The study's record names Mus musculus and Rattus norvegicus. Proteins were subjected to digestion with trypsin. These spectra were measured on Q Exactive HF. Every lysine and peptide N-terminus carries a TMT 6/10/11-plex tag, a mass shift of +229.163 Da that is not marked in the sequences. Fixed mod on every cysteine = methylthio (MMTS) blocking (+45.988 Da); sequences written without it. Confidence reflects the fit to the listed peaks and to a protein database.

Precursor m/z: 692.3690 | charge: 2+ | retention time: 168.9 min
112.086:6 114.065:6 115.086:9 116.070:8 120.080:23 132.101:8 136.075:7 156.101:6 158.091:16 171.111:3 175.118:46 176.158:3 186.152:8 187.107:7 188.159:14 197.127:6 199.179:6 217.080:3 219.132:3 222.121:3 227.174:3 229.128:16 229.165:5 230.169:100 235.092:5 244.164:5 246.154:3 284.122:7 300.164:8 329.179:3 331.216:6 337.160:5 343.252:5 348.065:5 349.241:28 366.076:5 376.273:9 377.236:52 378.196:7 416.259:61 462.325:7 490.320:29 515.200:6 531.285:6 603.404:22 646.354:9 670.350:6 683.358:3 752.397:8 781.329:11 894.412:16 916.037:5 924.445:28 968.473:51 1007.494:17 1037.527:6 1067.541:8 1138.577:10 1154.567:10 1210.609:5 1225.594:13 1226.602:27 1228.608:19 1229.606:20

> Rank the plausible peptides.
FLICTDVAAR [99%]

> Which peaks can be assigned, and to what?
112.086: immonium R-17 | 120.080: immonium F | 158.091: y1-17 | 171.111: internal-VA | 175.118: y1 | 199.179: internal-LI-28 | 217.080: internal-TD | 227.174: internal-LI | 229.128: y2-17 | 230.169: tag ion | 246.154: y2 | 300.164: y3-17 | 348.065: internal-CTD-18 | 349.241: a1 | 366.076: internal-CTD | 377.236: b1 | 416.259: y4 | 462.325: a2 | 490.320: b2 | 531.285: y5 | 603.404: b3 | 683.358: prec-18^2+ | 752.397: b4 | 781.329: y7 | 894.412: y8 | 968.473: b6 | 1007.494: y9 | 1067.541: b7 | 1138.577: b8

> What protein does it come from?
ATP-dependent RNA helicase DDX1 (Ddx1, Q91VR5, Mus musculus), residues 568 to 577 (shared; other genes: 1).

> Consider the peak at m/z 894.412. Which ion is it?
m/z: 894.412 | Ion: y8 | Description: the last 8 residues (ICTDVAAR), charge 1+

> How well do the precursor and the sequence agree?
Theoretical m/z 692.3699; mass error -1.4 ppm.